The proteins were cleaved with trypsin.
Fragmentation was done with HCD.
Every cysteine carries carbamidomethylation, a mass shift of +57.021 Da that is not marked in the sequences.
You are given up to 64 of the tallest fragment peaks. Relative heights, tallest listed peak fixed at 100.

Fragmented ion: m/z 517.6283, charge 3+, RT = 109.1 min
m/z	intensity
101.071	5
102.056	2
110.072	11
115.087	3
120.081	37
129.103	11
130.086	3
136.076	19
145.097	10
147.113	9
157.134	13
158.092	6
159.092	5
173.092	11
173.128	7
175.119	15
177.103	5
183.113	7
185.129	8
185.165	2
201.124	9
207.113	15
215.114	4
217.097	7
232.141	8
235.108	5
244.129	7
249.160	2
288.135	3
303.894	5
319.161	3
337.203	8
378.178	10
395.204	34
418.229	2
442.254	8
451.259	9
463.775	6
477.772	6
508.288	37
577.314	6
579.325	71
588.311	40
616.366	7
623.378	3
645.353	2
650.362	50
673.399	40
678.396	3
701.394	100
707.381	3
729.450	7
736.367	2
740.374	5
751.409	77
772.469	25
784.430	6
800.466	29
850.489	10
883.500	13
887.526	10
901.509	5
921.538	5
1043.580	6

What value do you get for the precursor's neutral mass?
Take the m/z, subtract 1.00728, multiply what remains by 3, and you get 1549.863 Da.

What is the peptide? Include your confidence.
SRLSSGLVTAALYGR [very high, 98%]

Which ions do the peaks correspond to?
136.08 is Y immonium, 145.10 is int. TA-CO, 157.13 is int. AL-CO, 158.09 is y1-NH3, 173.09 is int. TA, 173.13 is int. LS-CO, 175.12 is y1, 183.11 is int. LS-H2O, 185.13 is int. AL, 201.12 is int. LS, 215.11 is y2-NH3, 232.14 is y2, 244.13 is int. TAA, 378.18 is y3-NH3, 395.20 is y3, 442.25 is b9-H2O++, 451.26 is b9++, 477.77 is b10-H2O++, 508.29 is y4, 579.33 is y5, 588.31 is b6, 650.36 is y6, 673.40 is a7, 701.39 is b7, 751.41 is y7, 772.47 is a8, 800.47 is b8, 883.50 is b9-H2O, 901.51 is b9, 1043.58 is b11

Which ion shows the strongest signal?
The peak at m/z 701.394 belongs to b7, i.e. the first 7 residues (SRLSSGL), charge 1+.

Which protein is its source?
Biotinidase (BTD, P43251), residues 524 to 538.